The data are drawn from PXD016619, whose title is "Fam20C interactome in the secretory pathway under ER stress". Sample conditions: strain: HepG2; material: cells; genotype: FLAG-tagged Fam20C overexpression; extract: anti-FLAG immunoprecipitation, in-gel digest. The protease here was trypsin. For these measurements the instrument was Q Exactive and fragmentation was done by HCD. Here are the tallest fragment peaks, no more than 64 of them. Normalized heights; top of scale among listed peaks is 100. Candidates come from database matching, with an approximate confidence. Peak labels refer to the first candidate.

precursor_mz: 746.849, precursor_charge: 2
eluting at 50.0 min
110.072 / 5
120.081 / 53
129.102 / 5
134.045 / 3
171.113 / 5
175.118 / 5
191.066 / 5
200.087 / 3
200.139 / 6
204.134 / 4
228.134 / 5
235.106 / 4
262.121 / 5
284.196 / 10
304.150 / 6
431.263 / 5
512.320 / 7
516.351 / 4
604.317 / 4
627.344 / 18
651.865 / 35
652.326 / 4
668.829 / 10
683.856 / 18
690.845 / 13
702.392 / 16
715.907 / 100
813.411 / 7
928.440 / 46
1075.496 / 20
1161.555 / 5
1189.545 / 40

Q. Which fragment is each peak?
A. 134.045 is y1; 191.066 is y2; 304.150 is y3; 512.320 is b4; 627.344 is b5; 813.411 is b7; 928.440 is b8; 1075.496 is b9; 1189.545 is b10; 1161.555 is a10; 171.113 is internal LG; 200.139 is internal NL-28; 228.134 is internal NL; 262.121 is internal FN; 120.081 is imm F

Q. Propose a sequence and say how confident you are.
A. RLLEDGEDFNLGD
Chance of being right: 0.99
Alternative assignments: none close

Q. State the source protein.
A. Keratin, type I cytoskeletal 18 (KRT18, P05783), residues 382 to 394.

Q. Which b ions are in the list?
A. b4, b5, b7, b8, b9 and b10.

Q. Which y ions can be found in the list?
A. y1, y2 and y3.